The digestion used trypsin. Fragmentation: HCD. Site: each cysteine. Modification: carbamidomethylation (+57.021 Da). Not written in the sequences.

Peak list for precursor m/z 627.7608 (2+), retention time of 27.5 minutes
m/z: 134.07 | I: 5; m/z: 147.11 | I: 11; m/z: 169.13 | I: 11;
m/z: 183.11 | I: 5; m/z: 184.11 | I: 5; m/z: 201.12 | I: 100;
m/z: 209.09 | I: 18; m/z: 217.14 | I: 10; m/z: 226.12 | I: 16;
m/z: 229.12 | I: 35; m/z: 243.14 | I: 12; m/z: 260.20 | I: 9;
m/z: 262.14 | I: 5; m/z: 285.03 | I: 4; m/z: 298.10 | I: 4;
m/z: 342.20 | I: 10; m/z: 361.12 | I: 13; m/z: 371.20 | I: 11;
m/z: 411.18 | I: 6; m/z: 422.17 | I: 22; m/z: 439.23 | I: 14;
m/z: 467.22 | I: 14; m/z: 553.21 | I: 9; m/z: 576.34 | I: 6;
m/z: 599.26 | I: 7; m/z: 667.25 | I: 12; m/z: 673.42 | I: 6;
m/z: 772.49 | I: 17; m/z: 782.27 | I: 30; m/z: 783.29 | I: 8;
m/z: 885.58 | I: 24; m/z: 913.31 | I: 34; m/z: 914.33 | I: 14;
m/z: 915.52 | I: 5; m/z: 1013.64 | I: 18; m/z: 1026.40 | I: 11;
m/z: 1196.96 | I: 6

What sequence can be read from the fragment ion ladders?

The neutral mass is 1253.507 Da for the 2+ precursor at m/z 627.7608.

y series | from C-terminus | start H2O + H+ (19.018):
y1 147.11: +128.09 = K
y2 262.14: +115.03 = D
y3 422.17: +160.03 = C(+57.02)
y4 553.21: +131.04 = M
y5 667.25: +114.04 = N
y6 782.27: +115.02 = D
y7 913.31: +131.04 = M
y8 1026.40: +113.09 = L/I
The whole peptide (MH+) lies 228.11 above the last y ion, matching a gap that fits D + L/I, or E + V (order open)

b ions read from the N-terminal end; the starting point is a proton (1.007):
b2 229.12: +228.11 = a gap that fits D + L/I, or E + V, or M + P (order open)
b3 342.20: +113.08 = L/I

So far the sequence reads <gap 228.11>LMDNMCDK, with masses in place of the unread parts. Mass does not tell L from I, so L stands for either.

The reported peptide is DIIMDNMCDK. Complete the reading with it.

228.11 = DI (calculated 228.111)
Peptide mass: 1253.509 Da (calculated).

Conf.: very strong
Interpreted peaks:
y(1)	147.11
a(2)	201.12
b(2)	229.12
y(2)	262.14
b(3)	342.20
internal MDN	361.12
y(3)	422.17
y(4)	553.21
y(5)	667.25
y(6)	782.27
y(6) 13C	783.29
y(7)	913.31
y(7) 13C	914.33
y(8)	1026.40
Probable co-eluting peptide: NKQIVVNSILK [z=2] - b(2) 243.14, y(2) 260.20, b(3) 371.20, y(6) 673.42, y(7) 772.49, y(8) 885.58, y(9) 1013.64